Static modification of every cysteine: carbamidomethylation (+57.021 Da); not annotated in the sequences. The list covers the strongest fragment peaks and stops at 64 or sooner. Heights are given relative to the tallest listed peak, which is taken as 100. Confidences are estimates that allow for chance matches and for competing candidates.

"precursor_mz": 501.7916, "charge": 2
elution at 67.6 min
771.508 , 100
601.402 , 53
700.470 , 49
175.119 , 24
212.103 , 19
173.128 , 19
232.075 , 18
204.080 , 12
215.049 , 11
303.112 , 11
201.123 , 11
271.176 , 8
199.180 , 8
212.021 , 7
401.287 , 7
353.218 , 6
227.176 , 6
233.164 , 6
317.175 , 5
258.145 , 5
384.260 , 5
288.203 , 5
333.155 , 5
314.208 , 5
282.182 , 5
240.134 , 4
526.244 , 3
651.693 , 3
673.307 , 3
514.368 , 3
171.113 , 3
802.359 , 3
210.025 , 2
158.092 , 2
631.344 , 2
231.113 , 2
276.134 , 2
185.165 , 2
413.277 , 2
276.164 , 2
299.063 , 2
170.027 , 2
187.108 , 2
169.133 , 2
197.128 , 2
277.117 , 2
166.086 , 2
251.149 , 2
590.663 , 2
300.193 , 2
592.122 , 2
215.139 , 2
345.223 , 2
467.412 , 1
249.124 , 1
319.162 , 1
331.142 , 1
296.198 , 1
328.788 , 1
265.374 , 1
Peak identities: 175.119 (y1) | 288.203 (y2) | 401.287 (y3) | 514.368 (y4) | 601.402 (y5) | 700.470 (y6) | 771.508 (y7) | 232.075 (b2) | 303.112 (b3) | 158.092 (y1-NH3) | 271.176 (y2-NH3) | 384.260 (y3-NH3) | 204.080 (a2) | 171.113 (internal AV) | 173.128 (internal SI-CO) | 187.108 (internal VS) | 199.180 (internal IL-CO) | 201.123 (internal SI) | 227.176 (internal IL) | 240.134 (internal AVS-H2O) | 258.145 (internal AVS) | 282.182 (internal VSI-H2O) | 296.198 (internal SIL-H2O) | 300.193 (internal VSI) | 314.208 (internal SIL) | 331.142 (internal CAV) | 413.277 (internal VSIL)
Match: ACAVSILLR (confidence 99%)
Modified residues: only the fixed ones
Mass error: -0.5 ppm
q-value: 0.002
Neutral mass: 1001.569 Da
Specificity: one end was not made by the enzyme

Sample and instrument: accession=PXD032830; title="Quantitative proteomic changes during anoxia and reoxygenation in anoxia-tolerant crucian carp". Conditions of this sample: organism: Carassius carassius. Protein cleavage by trypsin. MS instrument: Q Exactive.